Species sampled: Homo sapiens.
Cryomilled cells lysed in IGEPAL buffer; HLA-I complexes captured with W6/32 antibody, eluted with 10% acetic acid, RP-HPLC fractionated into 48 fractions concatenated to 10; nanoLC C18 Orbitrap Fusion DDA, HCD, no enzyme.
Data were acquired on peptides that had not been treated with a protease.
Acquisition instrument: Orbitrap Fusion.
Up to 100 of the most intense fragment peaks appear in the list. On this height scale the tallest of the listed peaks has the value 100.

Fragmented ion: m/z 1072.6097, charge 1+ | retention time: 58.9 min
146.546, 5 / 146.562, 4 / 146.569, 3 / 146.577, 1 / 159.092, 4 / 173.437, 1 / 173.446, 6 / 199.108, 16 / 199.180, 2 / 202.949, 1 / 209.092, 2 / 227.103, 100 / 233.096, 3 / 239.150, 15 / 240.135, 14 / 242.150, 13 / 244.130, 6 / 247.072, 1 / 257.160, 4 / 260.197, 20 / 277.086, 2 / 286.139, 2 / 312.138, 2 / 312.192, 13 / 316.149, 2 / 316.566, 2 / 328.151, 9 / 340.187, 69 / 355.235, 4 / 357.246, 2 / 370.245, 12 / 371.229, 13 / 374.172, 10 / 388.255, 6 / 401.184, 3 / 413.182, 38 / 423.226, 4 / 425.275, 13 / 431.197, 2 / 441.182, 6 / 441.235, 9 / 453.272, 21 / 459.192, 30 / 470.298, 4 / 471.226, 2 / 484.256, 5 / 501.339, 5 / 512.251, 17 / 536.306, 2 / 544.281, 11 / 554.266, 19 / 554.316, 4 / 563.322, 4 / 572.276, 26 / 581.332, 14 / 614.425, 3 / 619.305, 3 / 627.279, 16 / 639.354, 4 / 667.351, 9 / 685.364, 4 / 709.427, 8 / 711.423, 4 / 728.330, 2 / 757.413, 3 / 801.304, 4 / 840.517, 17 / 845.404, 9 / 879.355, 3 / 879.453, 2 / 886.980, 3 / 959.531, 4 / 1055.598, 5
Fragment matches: {"y2 +KL": 260.197, "y3 +Q": 388.255, "y4 +I": 501.339, "y5 +I": 614.425, "y7 +PE": 840.517, "b2 +MT": 233.096, "b4 +PE": 459.192, "b5 +I": 572.276, "b6 +I": 685.364, "y3-18": 370.245, "b4-18": 441.182, "b5-18": 554.266, "b6-18": 667.351, "a4": 431.197, "a5": 544.281, "internal TPE": 328.151, "internal PEI": 340.187, "internal IIQ": 355.235, "internal TPEI": 441.235, "internal PEII": 453.272, "internal PEIIQ": 581.332, "internal PEIIQK": 709.427}
Best candidate: MTPEIIQKL
Posterior probability: 0.99
PTMs: none
Monoisotopic mass: 1071.5998 Da
Error: +2.4 ppm
Intensity explained: 43%
From protein: Pre-mRNA-processing factor 19 (PRPF19, Q9UMS4)
Order not shown by the fragments: M1-T2, P3-E4, K8-L9